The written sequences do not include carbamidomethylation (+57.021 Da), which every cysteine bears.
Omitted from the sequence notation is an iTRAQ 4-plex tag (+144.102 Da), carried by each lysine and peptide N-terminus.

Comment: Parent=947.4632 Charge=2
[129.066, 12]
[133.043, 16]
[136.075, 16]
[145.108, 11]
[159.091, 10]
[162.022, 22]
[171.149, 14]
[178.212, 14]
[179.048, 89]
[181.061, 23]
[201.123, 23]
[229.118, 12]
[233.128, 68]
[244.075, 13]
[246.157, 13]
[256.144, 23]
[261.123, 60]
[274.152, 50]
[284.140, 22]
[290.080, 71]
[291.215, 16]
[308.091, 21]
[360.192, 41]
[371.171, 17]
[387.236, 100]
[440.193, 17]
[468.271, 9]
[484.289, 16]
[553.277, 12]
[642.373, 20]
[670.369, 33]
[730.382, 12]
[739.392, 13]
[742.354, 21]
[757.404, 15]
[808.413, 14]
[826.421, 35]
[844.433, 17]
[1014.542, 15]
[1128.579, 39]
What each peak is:
* 387.236 = b2
* 179.048 = y1
* 290.080 = y2-H2O
* 233.128 = int(PY-CO)
* 261.123 = int(PY)
* 274.152 = b1
* 360.192 = int(PYV)
* 1128.579 = b9
* 826.421 = b6-H2O
* 670.369 = b4
* 256.144 = int(PW-CO)
* 201.123 = int(SI)
* 284.140 = int(PW)
* 308.091 = y2
* 642.373 = a4
* 371.171 = int(PWS)
* 844.433 = b6
* 133.043 = immonium C(cam)
* 484.289 = b3
* 136.075 = immonium Y
* 1014.542 = b8
* 757.404 = b5
* 739.392 = b5-H2O
* 246.157 = a1
* 229.118 = int(VE)
* 145.108 = cleaved tag
* 159.091 = immonium W
Possible identities: {"EIPWSSIGNPYVVEC": "99%"}
Molecular formula: C83[13C]3H128N19[15N]O26S | Calculated monoisotopic mass: 1892.9100 Da | Precursor error: +1.0 ppm | Share of listed intensity explained: 81% | Backbone bonds with an ion: 10 of 14 | Organism: Mus musculus | Observed mass: 1892.912 Da | Termini: one end was not made by the enzyme | Residues whose order the peaks leave open: I7-G8, P10-V13

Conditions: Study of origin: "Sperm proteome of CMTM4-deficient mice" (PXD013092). Sample from Mus musculus. The sample: material: sperm; itraq mix: Cmtm4 knockout and wild type. The proteins underwent trypsin digestion. Acquired on Q Exactive.